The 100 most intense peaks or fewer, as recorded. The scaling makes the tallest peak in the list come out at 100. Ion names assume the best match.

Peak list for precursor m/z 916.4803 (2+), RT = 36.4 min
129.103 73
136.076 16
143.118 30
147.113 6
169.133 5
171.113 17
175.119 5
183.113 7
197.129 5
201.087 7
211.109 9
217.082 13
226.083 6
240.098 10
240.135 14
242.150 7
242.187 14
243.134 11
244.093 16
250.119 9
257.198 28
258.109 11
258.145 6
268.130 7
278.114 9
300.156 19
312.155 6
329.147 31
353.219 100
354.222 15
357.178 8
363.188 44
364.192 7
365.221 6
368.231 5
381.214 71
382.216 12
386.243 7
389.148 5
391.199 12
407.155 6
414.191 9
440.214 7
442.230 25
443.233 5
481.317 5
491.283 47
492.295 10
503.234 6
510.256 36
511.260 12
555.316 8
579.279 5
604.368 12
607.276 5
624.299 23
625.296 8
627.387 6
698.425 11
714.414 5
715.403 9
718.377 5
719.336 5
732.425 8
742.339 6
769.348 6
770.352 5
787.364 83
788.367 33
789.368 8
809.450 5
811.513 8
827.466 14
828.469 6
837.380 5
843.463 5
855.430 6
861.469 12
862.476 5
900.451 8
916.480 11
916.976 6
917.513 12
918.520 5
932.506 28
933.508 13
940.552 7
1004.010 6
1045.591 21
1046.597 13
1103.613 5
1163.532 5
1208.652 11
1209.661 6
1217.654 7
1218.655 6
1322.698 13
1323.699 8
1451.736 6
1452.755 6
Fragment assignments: 363.188: y3 +KES, 491.283: y4 +K, 604.368: y5 +I, 732.425: y6 +Q, 861.469: y7 +E, 932.506: y8 +A, 1045.591: y9 +L, 1208.652: y10 +Y, 1322.698: y11 +N, 1451.736: y12 +E, 211.109: b2 +[Gln->pyro-Glu]-QV, 268.130: b3 +G, 381.214: b4 +L, 510.256: b5 +E, 624.299: b6 +N, 787.364: b7 +Y, 900.451: b8 +L, 217.082: y2-H2O, 714.414: y6-H2O, 715.403: y6-NH3, 843.463: y7-H2O, 250.119: b3-H2O, 607.276: b6-NH3, 769.348: b7-H2O, 183.113: a2, 240.135: a3, 353.219: a4, 916.480: precursor++, 143.118: GL-CO internal, 171.113: GL internal, 201.087: AE internal, 226.083: EN-H2O internal, 240.098: EQ-H2O internal, 242.150: QI internal, 242.187: IK internal, 243.134: LE internal, 244.093: EN internal, 257.198: KK internal, 258.109: EQ internal, 258.145: KE internal, 278.114: NY internal, 300.156: GLE internal, 329.147: AEQ internal, 357.178: LEN internal, 368.231: KKE-H2O internal, 386.243: KKE internal, 389.148: ENY-H2O internal, 391.199: NYL internal, 407.155: ENY internal, 442.230: LAEQ internal, 136.076: Y immonium, 354.222: a4 M+1, 364.192: y3 M+1, 382.216: b4 M+1, 443.233: LAEQ internal M+1, 511.260: b5 M+1, 770.352: b7-H2O M+1, 788.367: b7 M+1, 789.368: b7 M+2, 862.476: y7 M+1, 916.976: precursor++ M+1, 933.508: y8 M+1, 1046.597: y9 M+1, 1209.661: y10 M+1, 1323.699: y11 M+1
Suggested sequence: [Gln->pyro-Glu]-QVGLENYLAEQIKKES, probability 0.99
Molecular formula: C81H130N20O28
Error: +5.3 ppm
Explained intensity: 78%
Cleavages seen: 12 of 15
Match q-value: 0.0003
Protein match: Bacterioferritin (bfrB, A0A0K2G8K8)
Species: Nitrospira moscoviensis
Precursor neutral mass: 1830.946 Da
Order not shown by the fragments: Q1-V2, K14-S16

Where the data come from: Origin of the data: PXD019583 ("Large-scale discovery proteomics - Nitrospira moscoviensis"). Source species: Nitrospira moscoviensis. Experimental condition: strain: M-1; genome: NZ_CP011801.1; material: cells; medium: NOB mineral salts medium with nitrite; setting: membrane bioreactor, steady state; extract: membrane protein fraction (DDM solubilised). The digesting enzyme was trypsin. The peptides were measured on Q Exactive.